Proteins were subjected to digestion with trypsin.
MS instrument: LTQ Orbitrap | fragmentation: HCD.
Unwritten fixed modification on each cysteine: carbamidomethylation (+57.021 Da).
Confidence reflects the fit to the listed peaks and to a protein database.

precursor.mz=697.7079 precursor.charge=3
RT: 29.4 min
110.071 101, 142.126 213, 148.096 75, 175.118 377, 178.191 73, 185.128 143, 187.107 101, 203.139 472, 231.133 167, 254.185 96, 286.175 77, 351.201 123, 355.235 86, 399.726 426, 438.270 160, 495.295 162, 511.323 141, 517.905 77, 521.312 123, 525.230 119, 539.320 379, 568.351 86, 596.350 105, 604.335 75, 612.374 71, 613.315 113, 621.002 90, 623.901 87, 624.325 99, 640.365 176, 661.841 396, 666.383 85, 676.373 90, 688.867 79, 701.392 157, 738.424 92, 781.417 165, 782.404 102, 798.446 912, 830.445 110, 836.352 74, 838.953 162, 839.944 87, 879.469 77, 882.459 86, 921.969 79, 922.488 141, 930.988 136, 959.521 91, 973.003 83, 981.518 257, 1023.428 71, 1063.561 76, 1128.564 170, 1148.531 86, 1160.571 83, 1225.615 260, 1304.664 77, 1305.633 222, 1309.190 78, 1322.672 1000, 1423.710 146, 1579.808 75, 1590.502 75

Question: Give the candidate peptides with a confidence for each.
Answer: [+28.0313]-TTPSPK[+28.0313]TPPGSGEPPK[+28.0313]SGER (90%)

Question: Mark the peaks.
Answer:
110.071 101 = ?, 142.126 213 = ?, 148.096 75 = ?, 175.118 377 = y1, 178.191 73 = ?, 185.128 143 = ?, 187.107 101 = ?, 203.139 472 = a2, 231.133 167 = b2, 254.185 96 = int(PK[+28.0313]), 286.175 77 = ?, 351.201 123 = y6++, 355.235 86 = int(PK[+28.0313]T), 399.726 426 = y7++, 438.270 160 = int(PSPK[+28.0313]), 495.295 162 = int(PPK[+28.0313]SG), 511.323 141 = ?, 517.905 77 = ?, 521.312 123 = ?, 525.230 119 = int(PPGSGE), 539.320 379 = int(PSPK[+28.0313]T), 568.351 86 = ?, 596.350 105 = ?, 604.335 75 = y5, 612.374 71 = ?, 613.315 113 = y12++, 621.002 90 = y18+++, 623.901 87 = ?, 624.325 99 = ?, 640.365 176 = ?, 661.841 396 = y13++, 666.383 85 = ?, 676.373 90 = ?, 688.867 79 = ?, 701.392 157 = y6, 738.424 92 = ?, 781.417 165 = y7-NH3, 782.404 102 = ?, 798.446 912 = y7, 830.445 110 = y16-NH3++, 836.352 74 = ?, 838.953 162 = y16++, 839.944 87 = ?, 879.469 77 = ?, 882.459 86 = y17++, 921.969 79 = ?, 922.488 141 = y18-NH3++, 930.988 136 = y18++, 959.521 91 = ?, 973.003 83 = y19-NH3++, 981.518 257 = y19++, 1023.428 71 = ?, 1063.561 76 = ?, 1128.564 170 = y11, 1148.531 86 = ?, 1160.571 83 = ?, 1225.615 260 = y12, 1304.664 77 = y13-H2O, 1305.633 222 = y13-NH3, 1309.190 78 = ?, 1322.672 1000 = y13, 1423.710 146 = y14, 1579.808 75 = ?, 1590.502 75 = ?